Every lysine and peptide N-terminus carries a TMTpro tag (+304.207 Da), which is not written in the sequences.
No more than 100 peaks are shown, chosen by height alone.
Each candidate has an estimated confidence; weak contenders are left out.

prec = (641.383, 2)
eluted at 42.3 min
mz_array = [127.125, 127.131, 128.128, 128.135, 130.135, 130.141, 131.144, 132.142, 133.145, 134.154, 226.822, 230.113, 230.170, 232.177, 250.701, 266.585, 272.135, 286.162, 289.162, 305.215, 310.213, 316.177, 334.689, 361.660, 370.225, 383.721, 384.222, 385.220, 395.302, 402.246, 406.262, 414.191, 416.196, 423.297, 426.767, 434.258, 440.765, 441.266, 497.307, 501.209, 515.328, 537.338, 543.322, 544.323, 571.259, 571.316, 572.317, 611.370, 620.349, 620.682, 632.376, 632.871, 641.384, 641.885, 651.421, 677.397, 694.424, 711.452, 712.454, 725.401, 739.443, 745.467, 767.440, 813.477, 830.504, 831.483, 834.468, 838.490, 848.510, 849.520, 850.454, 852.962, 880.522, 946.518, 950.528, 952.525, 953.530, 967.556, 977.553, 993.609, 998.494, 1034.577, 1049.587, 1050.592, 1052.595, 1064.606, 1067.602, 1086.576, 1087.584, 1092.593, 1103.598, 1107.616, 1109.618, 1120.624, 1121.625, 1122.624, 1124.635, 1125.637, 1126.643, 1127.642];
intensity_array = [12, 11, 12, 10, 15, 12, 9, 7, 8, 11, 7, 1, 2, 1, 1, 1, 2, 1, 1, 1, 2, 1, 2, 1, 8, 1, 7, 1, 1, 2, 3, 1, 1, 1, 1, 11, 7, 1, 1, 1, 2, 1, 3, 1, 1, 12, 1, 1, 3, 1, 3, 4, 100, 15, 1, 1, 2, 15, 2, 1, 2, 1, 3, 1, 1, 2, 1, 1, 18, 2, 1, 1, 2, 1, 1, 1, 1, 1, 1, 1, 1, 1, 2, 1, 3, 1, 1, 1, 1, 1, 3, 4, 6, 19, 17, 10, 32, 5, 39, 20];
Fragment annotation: 127.125 [reporter ion] | 127.131 [reporter ion] | 128.128 [reporter ion] | 128.135 [reporter ion] | 130.135 [reporter ion] | 130.141 [reporter ion] | 131.144 [reporter ion] | 132.142 [reporter ion] | 133.145 [reporter ion] | 134.154 [reporter ion] | 272.135 [y2-NH3] | 289.162 [y2] | 305.215 [intact tag] | 310.213 [PVL internal] | 384.222 [b4^2] | 385.220 [y3-NH3] | 402.246 [y3] | 406.262 [a1] | 423.297 [PVLL internal] | 434.258 [b1] | 440.765 [b5^2] | 441.266 [b5^2 iso1] | 497.307 [b6^2] | 515.328 [y4] | 537.338 [PVLLN internal] | 543.322 [a2] | 544.323 [a2 iso1] | 571.316 [b2] | 572.317 [b2 iso1] | 632.376 [precursor-H2O^2] | 632.871 [precursor-NH3^2] | 641.384 [precursor^2] | 641.885 [precursor^2 iso1] | 694.424 [y6-NH3] | 711.452 [y6] | 712.454 [y6 iso1] | 739.443 [a4] | 767.440 [b4] | 831.483 [y7-NH3] | 848.510 [y7] | 849.520 [y7 iso1] | 880.522 [b5] | 993.609 [b6]
Best candidate: EHPVLLNR
Posterior probability: 95%
Formula: C51[13C]7H97N15[15N]2O15
Explained intensity: 61%
Cleavages seen: 5 of 7
Protein match: DNA-directed RNA polymerase subunit beta' (rpoC, Q6MJ10)
Measured neutral mass: 1280.751 Da

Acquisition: Sample: Bdellovibrio bacteriovorus HD100. The sample: strain: HD100 and K-12 MG1655; material: cell pellet; genotype: wild type; medium: Ca/HEPES buffer. Protein cleavage by trypsin. Measured on Orbitrap Fusion Lumos.